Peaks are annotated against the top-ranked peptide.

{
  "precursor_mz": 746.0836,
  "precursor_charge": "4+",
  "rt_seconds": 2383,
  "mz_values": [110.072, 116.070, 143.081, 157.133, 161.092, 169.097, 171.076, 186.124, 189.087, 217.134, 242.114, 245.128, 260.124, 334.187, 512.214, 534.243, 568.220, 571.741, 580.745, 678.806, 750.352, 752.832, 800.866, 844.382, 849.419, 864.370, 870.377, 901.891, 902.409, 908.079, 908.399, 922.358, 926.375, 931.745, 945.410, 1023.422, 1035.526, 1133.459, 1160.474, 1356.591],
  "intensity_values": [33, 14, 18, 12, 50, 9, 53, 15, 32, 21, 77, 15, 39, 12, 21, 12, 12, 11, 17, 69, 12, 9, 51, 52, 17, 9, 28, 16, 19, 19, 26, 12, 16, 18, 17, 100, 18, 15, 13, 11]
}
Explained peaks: 568.220 [y4]; 926.375 [y8]; 1023.422 [y9]; 512.214 [y9²⁺]; 1160.474 [y10]; 580.745 [y10²⁺]; 1356.591 [y12]; 678.806 [y12²⁺]; 800.866 [y14²⁺]; 534.243 [y14³⁺]; 844.382 [y15²⁺]; 870.377 [y23³⁺]; 908.079 [y24³⁺]; 931.745 [y25³⁺]; 189.087 [b2]; 260.124 [b3]; 116.070 [y2-NH3²⁺]; 571.741 [y10-H2O²⁺]; 171.076 [b2-H2O]; 242.114 [b3-H2O]; 902.409 [b17-H2O²⁺]; 161.092 [a2]; 217.134 [int(PF-CO)]; 245.128 [int(PF)]; 334.187 [int(PVH)]; 110.072 [Imm-H]
Top candidate: TSALSAK[+58.0055]SC[+57.0215]ESNSPFPVHPGTAEC[+57.0215]C[+57.0215]TK
Estimated confidence: very low
Measured neutral mass: 2980.305 Da

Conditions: Species of origin: Homo sapiens. The sample: material: synovial fluid; clinical group: knee osteoarthritis. The enzyme used for digestion was trypsin. MS/MS on Q Exactive HF-X, fragmentation by HCD.